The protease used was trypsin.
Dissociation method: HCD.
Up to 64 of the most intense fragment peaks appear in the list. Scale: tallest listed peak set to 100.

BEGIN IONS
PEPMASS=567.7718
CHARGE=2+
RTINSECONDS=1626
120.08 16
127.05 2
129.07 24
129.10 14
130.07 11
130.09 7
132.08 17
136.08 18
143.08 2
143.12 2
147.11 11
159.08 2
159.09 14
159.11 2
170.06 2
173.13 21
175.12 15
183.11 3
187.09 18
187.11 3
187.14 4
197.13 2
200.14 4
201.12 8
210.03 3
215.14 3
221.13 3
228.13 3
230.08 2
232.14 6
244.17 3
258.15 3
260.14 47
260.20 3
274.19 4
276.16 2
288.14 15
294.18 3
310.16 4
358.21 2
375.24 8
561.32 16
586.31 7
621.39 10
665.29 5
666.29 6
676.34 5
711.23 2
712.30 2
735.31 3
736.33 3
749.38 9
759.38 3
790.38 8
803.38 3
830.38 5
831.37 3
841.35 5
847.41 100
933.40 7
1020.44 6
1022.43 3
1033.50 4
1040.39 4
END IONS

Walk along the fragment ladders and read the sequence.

Given a precursor m/z of 567.7718 and a charge of 2+, the neutral mass equals 1133.529 Da.

y ions read from the C-terminal end; the starting point is water plus a proton (19.018):
y1 175.12: +156.10 = R
y2 274.19: +99.07 = V
y3 375.24: +101.05 = T
y4 561.32: +186.08 = W
y5 676.34: +115.02 = D
y6 790.38: +114.04 = N
y7 847.41: +57.03 = G
Intact peptide (MH+) less the final y ion: 287.13 = maybe M + R, or T + W; order not shown

Combined: <gap 287.13>GNDWTVR. These steps give only the mass of each gap.

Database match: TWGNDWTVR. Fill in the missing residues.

287.13 Da is TW, whose residues add up to 287.127.
Peptide mass: 1133.525 Da (calculated).

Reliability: firm, 99%
Assignments: 159.09: imm(W), 173.13: internal TV-CO, 175.12: y1, 183.11: internal TV-H2O, 201.12: internal TV, 230.08: internal ND, 260.14: a2, 274.19: y2, 288.14: b2, 358.21: y3-NH3, 375.24: y3, 561.32: y4, 676.34: y5, 790.38: y6, 830.38: y7-NH3, 847.41: y7